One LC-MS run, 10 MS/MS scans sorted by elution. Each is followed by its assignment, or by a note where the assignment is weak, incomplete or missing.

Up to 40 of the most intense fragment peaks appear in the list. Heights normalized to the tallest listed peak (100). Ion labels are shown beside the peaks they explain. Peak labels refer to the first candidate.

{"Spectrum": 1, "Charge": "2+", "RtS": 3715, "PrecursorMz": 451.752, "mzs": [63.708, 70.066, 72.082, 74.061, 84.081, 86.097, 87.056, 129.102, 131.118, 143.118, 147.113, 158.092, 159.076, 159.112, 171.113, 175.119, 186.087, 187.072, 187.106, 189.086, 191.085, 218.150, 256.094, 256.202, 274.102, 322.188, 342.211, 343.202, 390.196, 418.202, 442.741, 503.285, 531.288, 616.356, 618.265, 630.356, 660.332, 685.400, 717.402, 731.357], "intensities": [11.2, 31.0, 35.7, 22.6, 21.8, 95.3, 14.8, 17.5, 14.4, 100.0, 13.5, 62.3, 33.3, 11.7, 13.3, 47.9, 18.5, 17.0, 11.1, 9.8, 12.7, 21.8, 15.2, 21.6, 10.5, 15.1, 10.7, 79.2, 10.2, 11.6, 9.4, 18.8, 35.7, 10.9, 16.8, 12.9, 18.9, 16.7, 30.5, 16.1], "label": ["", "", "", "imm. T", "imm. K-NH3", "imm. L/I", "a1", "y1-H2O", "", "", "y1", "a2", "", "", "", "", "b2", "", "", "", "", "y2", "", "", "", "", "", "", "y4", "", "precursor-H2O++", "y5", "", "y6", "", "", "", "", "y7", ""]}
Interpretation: [+57.0215]-GATLIGDAK, 65%

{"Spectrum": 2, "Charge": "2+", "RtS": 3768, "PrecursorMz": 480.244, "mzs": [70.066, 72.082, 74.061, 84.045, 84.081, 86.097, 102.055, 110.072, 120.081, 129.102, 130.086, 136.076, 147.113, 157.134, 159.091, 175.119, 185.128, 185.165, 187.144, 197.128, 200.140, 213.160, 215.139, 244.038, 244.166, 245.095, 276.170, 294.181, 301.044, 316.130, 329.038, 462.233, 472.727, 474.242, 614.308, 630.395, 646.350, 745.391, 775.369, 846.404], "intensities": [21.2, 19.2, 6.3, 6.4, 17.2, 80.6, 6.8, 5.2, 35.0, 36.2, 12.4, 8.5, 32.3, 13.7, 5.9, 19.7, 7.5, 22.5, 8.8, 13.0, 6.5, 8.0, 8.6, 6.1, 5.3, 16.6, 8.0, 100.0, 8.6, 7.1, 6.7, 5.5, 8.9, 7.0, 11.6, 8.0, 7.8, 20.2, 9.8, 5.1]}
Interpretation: no peptide assigned

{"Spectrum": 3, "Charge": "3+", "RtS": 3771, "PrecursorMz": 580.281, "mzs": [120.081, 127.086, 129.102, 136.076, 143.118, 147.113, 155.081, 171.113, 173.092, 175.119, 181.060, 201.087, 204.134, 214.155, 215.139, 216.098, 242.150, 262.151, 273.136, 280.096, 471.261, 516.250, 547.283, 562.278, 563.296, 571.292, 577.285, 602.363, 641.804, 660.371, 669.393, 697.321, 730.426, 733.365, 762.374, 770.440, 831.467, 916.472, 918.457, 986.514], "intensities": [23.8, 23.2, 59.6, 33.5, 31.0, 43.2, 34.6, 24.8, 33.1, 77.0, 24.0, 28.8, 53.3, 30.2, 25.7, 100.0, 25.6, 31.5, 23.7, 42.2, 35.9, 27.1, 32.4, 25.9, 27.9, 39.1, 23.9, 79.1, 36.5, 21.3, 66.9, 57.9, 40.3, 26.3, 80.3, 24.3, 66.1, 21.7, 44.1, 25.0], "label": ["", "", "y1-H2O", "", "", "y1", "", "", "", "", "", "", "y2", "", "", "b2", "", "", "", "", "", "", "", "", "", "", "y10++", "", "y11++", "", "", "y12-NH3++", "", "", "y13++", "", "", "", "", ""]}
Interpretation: SQLQEGDNH[+57.0215]QELVGK, 25%; SQLQEGD[+57.0215]NHQELVGK, 5%; SQLQEGDNHQE[+57.0215]LVGK, 5%

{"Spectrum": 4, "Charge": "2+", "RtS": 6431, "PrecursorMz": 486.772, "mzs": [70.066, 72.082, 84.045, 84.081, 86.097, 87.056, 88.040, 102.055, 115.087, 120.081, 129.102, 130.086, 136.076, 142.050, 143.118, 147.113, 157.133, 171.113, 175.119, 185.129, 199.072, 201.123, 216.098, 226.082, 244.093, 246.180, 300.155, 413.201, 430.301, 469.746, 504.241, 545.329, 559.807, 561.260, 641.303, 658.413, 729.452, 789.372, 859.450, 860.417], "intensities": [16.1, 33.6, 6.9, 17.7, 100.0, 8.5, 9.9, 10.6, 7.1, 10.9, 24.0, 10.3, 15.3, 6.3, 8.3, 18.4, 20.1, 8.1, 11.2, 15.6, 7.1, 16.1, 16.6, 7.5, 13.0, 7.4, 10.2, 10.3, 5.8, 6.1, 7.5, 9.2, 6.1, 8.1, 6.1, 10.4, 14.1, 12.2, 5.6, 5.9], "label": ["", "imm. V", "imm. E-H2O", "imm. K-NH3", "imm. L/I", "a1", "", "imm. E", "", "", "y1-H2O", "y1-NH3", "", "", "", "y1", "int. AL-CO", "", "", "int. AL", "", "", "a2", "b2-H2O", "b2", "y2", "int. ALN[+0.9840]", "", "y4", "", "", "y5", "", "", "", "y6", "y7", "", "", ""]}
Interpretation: NEALN[+0.9840]AIVK, 99%

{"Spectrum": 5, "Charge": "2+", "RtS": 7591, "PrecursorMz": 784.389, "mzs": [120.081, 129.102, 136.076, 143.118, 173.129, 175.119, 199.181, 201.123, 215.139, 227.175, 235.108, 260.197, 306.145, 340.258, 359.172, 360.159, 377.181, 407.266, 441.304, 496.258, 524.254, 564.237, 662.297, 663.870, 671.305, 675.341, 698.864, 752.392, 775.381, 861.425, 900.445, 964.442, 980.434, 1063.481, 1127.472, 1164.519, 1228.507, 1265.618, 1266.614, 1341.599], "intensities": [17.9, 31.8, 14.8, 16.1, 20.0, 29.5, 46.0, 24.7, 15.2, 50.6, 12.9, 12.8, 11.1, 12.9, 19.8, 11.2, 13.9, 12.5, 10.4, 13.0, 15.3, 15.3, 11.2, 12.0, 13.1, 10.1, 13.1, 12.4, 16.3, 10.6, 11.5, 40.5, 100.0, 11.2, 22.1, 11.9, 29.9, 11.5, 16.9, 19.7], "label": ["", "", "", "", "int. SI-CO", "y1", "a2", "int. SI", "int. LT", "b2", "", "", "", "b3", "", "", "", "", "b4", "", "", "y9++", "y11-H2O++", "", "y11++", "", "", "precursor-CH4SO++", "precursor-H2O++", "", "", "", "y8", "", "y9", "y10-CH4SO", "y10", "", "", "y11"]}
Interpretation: LILTM[+15.9949]PESM[+31.9898]SIER, 35%

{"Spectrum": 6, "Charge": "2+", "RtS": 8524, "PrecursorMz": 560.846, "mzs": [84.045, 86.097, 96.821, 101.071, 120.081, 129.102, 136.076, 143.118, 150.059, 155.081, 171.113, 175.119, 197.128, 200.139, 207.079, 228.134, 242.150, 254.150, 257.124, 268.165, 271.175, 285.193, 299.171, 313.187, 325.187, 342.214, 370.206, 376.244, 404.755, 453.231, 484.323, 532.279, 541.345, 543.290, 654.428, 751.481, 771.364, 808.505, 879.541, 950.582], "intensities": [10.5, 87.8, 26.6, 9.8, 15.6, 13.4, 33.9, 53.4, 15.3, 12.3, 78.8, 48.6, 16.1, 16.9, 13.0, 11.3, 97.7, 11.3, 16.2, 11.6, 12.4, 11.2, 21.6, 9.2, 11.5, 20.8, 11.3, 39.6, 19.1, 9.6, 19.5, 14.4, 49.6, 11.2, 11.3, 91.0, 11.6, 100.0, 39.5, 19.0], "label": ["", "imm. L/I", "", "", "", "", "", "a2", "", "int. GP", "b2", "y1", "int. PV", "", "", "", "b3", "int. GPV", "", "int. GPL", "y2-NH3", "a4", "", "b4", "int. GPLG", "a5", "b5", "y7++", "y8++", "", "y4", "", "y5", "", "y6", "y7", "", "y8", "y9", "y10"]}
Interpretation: GLAAGPLGPVIR, 99%

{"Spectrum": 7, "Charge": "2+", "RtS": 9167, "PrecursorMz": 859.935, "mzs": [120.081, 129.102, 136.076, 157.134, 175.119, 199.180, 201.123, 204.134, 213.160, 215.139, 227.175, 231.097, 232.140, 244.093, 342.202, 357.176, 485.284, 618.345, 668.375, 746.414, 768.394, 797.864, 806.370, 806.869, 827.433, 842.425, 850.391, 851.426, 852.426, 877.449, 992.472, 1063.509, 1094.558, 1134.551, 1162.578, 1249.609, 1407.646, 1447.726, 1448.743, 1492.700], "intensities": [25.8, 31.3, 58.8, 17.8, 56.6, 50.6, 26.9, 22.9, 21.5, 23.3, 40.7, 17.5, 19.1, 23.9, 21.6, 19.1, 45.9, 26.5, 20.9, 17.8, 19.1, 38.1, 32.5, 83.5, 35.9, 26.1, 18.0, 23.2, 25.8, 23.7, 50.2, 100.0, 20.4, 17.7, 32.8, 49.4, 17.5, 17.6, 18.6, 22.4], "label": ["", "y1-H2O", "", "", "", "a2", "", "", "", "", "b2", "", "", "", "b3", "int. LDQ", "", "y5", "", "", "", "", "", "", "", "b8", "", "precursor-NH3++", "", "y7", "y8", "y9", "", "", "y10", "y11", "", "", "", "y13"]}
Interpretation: ILDQSVADMQSD[+57.0215]LVK, 45%; ILDQSVADMQSDLVK[+57.0215], 30%

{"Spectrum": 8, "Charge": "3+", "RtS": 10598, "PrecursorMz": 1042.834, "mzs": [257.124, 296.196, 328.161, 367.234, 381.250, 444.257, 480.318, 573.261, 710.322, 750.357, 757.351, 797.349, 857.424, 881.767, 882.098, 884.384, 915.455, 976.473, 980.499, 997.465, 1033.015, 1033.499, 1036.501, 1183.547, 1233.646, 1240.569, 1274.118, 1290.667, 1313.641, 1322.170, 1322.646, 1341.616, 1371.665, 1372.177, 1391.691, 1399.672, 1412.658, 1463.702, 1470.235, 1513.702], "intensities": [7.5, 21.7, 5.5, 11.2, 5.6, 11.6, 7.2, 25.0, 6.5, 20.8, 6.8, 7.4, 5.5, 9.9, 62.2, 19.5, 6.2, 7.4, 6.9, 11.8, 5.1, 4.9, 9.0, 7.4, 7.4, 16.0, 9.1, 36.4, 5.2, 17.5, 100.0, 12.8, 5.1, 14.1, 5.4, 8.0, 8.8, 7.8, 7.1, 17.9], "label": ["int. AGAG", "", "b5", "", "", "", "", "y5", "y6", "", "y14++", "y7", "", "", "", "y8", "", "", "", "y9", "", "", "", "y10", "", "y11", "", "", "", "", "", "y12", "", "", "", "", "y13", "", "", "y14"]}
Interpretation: AAGAGGGTTAK[+58.0055]DELGNAITATGWLSSHPEGDR, 30%

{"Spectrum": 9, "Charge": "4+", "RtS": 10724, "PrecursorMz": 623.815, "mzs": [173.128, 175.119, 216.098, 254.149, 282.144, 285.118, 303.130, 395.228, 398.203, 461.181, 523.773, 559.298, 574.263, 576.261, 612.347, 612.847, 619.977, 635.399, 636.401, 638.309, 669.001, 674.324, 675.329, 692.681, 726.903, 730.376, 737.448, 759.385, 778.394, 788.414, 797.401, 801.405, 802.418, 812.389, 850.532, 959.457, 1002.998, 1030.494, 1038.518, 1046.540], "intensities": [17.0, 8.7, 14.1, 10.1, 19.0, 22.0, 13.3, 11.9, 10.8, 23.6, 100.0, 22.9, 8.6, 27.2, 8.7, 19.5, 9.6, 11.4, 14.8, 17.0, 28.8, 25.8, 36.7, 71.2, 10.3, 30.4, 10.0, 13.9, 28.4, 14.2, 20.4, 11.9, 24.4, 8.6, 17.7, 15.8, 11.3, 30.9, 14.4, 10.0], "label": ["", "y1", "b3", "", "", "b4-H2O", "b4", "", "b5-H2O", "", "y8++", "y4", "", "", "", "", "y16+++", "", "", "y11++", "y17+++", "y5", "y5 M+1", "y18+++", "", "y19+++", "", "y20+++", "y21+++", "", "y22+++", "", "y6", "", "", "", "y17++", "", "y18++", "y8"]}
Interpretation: TGGSIAFTRPLN[+0.9840]GGDPFKDTPWR via the M+1 peak, 90%

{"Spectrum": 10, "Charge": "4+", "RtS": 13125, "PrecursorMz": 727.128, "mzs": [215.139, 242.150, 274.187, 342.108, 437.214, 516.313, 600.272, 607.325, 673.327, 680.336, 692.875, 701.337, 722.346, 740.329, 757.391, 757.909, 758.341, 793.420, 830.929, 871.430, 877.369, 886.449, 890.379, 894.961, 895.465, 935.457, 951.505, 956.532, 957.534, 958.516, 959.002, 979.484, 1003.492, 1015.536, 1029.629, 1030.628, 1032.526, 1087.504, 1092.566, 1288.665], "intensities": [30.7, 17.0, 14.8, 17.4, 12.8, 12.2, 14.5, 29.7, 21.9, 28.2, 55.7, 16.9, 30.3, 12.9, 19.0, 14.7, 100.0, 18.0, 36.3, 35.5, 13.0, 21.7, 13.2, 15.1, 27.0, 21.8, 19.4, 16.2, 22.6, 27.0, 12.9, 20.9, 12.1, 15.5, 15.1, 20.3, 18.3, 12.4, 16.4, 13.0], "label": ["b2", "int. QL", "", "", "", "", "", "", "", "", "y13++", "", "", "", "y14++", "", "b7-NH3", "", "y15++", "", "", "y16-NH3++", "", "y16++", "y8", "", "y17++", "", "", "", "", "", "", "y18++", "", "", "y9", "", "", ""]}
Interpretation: TLLSMDNVQLQFEPAAIHAIAQEAHR via the M+2 peak, 90%

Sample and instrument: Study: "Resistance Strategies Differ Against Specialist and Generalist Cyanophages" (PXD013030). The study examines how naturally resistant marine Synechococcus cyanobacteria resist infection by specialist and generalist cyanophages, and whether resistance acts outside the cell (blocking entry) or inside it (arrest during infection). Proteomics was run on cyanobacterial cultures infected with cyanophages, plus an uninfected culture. Experimental condition: organism: Synechococcus; treatment: uninfected. Digestion was done with trypsin. Instrument: Q Exactive; fragmentation: HCD.